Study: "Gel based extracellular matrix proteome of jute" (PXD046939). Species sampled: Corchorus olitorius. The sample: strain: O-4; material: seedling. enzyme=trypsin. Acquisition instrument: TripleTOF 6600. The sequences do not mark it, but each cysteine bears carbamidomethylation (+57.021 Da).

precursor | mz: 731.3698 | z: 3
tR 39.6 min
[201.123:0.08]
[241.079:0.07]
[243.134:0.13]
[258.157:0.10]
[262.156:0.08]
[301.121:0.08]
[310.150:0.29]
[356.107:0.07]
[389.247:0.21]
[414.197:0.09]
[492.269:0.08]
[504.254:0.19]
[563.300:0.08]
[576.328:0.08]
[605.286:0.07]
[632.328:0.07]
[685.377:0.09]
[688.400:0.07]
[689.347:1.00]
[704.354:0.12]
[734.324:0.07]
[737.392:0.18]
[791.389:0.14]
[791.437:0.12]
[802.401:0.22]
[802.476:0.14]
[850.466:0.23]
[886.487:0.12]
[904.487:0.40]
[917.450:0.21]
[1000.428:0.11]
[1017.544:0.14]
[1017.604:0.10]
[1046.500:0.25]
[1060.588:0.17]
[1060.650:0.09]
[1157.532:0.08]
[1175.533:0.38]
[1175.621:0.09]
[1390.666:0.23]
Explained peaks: 389.25 is y3 +LEK; 632.33 is y5 +NE; 689.35 is y6 +G; 802.40 is y7 +L; 917.45 is y8 +D; 1046.50 is y9 +E; 1175.53 is y10 +E; 704.35 is b6; 791.39 is b7 +S; 904.49 is b8 +L; 1017.54 is b9 +L; 1390.67 is b12 +EED; 1157.53 is y10-H2O; 886.49 is b8-H2O; 201.12 is int SL; 243.13 is int IE; 414.20 is int LGNE
Likeliest peptide: KEFGIESLLEEDLGNELEK (99%)
Modified residues: none
Formula: C96H154N22O36
Calculated monoisotopic mass: 2191.0896 Da
Mass error: -0.9 ppm
Explained intensity: 60%
Cleavages seen: 10 of 18
Species: Corchorus olitorius
Observed mass: 2191.088 Da